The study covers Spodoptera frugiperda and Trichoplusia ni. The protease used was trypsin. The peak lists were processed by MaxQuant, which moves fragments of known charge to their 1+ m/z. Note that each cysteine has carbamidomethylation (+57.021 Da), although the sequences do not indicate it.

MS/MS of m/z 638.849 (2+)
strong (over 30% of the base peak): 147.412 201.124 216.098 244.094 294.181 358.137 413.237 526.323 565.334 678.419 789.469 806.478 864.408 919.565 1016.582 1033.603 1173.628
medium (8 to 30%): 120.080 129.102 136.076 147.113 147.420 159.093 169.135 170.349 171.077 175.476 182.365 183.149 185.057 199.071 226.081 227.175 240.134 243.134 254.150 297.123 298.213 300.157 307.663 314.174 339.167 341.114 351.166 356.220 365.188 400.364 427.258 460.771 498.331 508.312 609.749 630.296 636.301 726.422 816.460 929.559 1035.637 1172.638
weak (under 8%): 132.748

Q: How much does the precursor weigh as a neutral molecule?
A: Using (m/z − 1.00728) × 2, the mass is 1275.683 Da.

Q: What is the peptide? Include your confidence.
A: NENIQIGTLFK
Conf.: 99%

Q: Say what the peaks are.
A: 147.113 (y1+), 294.181 (y2+), 508.312 (y4+), 565.334 (y5+), 678.419 (y6+), 806.478 (y7+), 919.565 (y8+), 1033.603 (y9+), 244.094 (b2+), 358.137 (b3+), 129.102 (y1-H2O+), 1016.582 (y9-NH3+), 226.081 (b2-H2O+), 341.114 (b3-NH3+), 216.098 (a2+), 120.080 (immonium F)

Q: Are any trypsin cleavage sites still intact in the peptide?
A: Missed cleavages: none.